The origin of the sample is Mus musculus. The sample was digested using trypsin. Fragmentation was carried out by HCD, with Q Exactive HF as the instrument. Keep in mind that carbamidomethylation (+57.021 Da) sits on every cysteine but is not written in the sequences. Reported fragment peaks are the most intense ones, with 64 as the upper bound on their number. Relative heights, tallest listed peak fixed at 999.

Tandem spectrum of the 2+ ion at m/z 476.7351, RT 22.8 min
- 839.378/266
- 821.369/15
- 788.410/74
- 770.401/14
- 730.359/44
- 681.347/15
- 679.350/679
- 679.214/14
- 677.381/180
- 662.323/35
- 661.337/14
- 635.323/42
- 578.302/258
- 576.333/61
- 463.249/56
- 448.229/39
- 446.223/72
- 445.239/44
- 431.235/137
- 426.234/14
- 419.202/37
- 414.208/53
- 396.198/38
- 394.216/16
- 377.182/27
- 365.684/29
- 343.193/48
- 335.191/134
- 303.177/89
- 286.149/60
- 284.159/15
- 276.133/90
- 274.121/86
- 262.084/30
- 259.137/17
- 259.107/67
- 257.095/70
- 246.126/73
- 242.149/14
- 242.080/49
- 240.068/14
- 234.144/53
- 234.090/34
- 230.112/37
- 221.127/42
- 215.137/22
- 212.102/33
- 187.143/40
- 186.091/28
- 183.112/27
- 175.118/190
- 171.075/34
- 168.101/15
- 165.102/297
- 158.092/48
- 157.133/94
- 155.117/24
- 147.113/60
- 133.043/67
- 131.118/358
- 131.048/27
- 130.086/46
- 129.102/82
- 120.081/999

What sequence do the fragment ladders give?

Neutral mass 951.456 Da (precursor m/z 476.7351, 2+).

y ions in order from the C-terminus, measured from water plus a proton (19.018):
y1 175.118: +156.100 = R
y2 303.177: +128.059 = Q
y3 431.235: +128.058 = Q
y4 578.302: +147.067 = F
y5 679.350: +101.048 = T
y6 839.378: +160.028 = C(+57.02)
From: last y ion; to: whole peptide (MH+); difference: 113.08 = L/I

The matched peptide reads LCTFQQR and has a calculated mass of 951.460 Da. The mass differences alone cannot distinguish L from I.

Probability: 99%
Matched peaks: 175.118 [y1], 303.177 [y2], 431.235 [y3], 578.302 [y4], 679.350 [y5], 839.378 [y6], 274.121 [b2], 158.092 [y1-NH3], 286.149 [y2-NH3], 414.208 [y3-NH3], 661.337 [y5-H2O], 662.323 [y5-NH3], 821.369 [y6-H2O], 246.126 [a2], 234.090 [internal-CT-CO], 262.084 [internal-CT], 120.081 [F immonium], 133.043 [C(cam) immonium]
Apparently also in the isolation window: FQTLQTSK [z=2] - 147.113 [y1], 234.144 [y2], 276.133 [b2], 335.191 [y3], 377.182 [b3], 463.249 [y4], 576.333 [y5], 677.381 [y6]